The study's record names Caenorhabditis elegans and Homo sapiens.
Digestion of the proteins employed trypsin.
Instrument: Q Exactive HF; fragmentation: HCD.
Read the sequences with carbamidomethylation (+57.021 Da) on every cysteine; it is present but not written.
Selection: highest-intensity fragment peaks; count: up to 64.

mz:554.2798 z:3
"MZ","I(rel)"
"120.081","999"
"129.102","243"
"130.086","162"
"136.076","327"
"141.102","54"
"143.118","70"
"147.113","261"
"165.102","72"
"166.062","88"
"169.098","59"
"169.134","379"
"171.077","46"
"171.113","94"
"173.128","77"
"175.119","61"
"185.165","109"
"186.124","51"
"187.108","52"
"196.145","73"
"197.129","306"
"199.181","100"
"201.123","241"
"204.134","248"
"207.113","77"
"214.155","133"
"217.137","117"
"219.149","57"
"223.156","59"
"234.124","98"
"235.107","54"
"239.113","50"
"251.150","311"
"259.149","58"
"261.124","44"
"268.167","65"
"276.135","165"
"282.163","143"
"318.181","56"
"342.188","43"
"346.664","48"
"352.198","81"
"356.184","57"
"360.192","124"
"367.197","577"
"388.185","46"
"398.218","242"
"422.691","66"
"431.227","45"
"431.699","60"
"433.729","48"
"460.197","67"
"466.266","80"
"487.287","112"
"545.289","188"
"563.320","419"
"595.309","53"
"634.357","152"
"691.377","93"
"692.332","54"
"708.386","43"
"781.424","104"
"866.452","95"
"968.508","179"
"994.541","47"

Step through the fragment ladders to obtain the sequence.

Given a precursor m/z of 554.2798 and a charge of 3+, the neutral mass equals 1659.818 Da.

y series read C-terminus first; origin at water plus a proton (19.018):
y1 147.113: +128.095 = K
y2 204.134: +57.021 = G
y3 367.197: +163.063 = Y
y4 466.266: +99.069 = V
y5 563.320: +97.054 = P
y6 634.357: +71.037 = A
y7 781.424: +147.067 = F
The last y ion falls 879.40 short of MH+, which corresponds to an unassigned stretch

With a proton (1.007) as the starting point, the b ladder from the N-terminus reads:
b2 251.150: +250.143 = possibly H + L/I (order not shown)
b3 398.218: +147.068 = F
b4 545.289: +147.071 = F

Across the two ladders, b 545.289 to the complement of y 781.424: 335.12 = an unassigned stretch

So far the sequence reads [250.143 Da]FF[335.12 Da]FAPVYGK, with masses in place of the unread parts.

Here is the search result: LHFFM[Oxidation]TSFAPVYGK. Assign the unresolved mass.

Gap 250.143 -> LH (250.143)
Gap 335.12 -> M[Oxidation]TS (335.115)
Whole peptide: calculated 1659.812 Da, measured 1659.818.

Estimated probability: 99%
Fragment assignments: 120.081: imm. F, 129.102: y1-H2O, 130.086: y1-NH3, 136.076: imm. Y, 141.102: internal AP-CO, 147.113: y1, 169.098: internal AP, 169.134: internal PV-CO, 186.124: y2-H2O, 187.108: y2-NH3, 197.129: internal PV, 204.134: y2, 207.113: internal SF-CO, 223.156: a2, 235.107: internal SF, 251.150: b2, 268.167: internal APV, 282.163: y5 2+, 346.664: b5 2+, 360.192: internal PVY, 367.197: y3, 388.185: b6-H2O 2+, 398.218: b3, 431.227: internal APVY, 431.699: b7-H2O 2+, 466.266: y4, 545.289: b4, 563.320: y5, 634.357: y6, 781.424: y7
Further peaks fit a co-eluting peptide: IGFVGFPSVGK (2+), giving 171.113: b2, 318.181: b3, 487.287: y5, 691.377: y7, 994.541: y10